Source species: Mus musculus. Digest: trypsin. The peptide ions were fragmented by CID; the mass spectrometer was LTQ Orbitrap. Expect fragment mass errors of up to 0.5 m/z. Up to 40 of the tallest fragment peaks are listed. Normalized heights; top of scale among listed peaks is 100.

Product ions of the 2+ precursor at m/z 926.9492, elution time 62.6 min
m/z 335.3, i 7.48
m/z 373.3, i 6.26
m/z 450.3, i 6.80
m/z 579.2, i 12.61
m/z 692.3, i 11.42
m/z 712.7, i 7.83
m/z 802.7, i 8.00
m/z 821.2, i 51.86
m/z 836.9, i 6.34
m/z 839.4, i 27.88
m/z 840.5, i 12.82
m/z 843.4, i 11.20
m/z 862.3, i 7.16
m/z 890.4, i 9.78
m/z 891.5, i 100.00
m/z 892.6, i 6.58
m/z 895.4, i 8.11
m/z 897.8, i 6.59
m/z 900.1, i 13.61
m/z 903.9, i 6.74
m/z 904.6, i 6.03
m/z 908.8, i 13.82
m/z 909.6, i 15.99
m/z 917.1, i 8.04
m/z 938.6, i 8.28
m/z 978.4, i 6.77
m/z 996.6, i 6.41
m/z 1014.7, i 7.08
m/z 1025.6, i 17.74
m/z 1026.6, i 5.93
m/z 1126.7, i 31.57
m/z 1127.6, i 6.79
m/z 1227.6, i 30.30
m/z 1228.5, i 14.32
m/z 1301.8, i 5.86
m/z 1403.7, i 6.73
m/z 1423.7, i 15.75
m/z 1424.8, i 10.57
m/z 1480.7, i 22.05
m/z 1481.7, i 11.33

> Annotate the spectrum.
y2 +C[Carbamidomethyl]R 335.3
y3 +D 450.3
y4 +E 579.2
y5 +L 692.3
y6 +F 839.4
y7 +V 938.6
y8 +S 1025.6
y9 +T 1126.7
y10 +T 1227.6
y12 +PV 1423.7
y13 +G 1480.7
y14^2 +C[Carbamidomethyl] 821.2
b3 +VLC[Carbamidomethyl] 373.3
b10 1014.7
b13 +FLE 1403.7
b10-18 996.6
y6 isotope 840.5
y8 isotope 1026.6
y9 isotope 1127.6
y10 isotope 1228.5
y12 isotope 1424.8
y13 isotope 1481.7

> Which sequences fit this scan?
VLC[Carbamidomethyl]GPVTTSVFLEDC[Carbamidomethyl]R (prob. 99%)

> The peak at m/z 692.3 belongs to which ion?
Identity of m/z 692.3: y5 - the last 5 residues (LEDCR), charge 1+.

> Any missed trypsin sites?
Zero missed sites.

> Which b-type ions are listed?
b3, b10 and b13.

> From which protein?
Tubulin-specific chaperone C (Tbcc, Q8VCN9), residues 230 to 245.